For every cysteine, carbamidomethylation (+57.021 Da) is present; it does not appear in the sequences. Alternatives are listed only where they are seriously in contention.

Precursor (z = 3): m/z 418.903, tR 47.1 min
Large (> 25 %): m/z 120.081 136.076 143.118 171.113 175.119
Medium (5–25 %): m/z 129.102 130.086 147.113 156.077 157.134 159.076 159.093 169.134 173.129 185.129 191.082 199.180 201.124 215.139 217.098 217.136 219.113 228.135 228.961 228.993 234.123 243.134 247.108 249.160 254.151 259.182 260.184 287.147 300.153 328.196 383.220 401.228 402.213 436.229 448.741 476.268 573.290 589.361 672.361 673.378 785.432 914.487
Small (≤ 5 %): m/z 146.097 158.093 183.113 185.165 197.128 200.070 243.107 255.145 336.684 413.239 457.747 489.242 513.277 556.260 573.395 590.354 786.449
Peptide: GLGIELVHNFR
Match confidence: 0.99
Modifications: none | Calculated monoisotopic mass: 1253.6881 Da | Matched intensity: 45% | Bond coverage: 7 of 10 | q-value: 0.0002 | Precursor neutral mass: 1253.687 Da | Order not shown by the fragments: G1-L2, E5-L6, N9-F10
Fragment matches:
imm F: 120.08
a2: 143.12
y1-NH3: 158.09
b2: 171.11
y1: 175.12
internal-IE-CO: 215.14
b3: 228.14
internal-IE: 243.13
y4 2+: 287.15
y5 2+: 336.68
internal-LGIE: 413.24
y3: 436.23
y7-H2O 2+: 448.74
y7 2+: 457.75
y4-NH3: 556.26
y4: 573.29
y5: 672.36
y7: 914.49

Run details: The sample: organism: Metallosphaera javensis and Candidatus Micrarchaeota ARM-1; material: whole cells; treatment: co-culture with symbiont ARM-1. The peptides come from proteins digested with trypsin. Measured on Orbitrap Exploris 480 (HCD).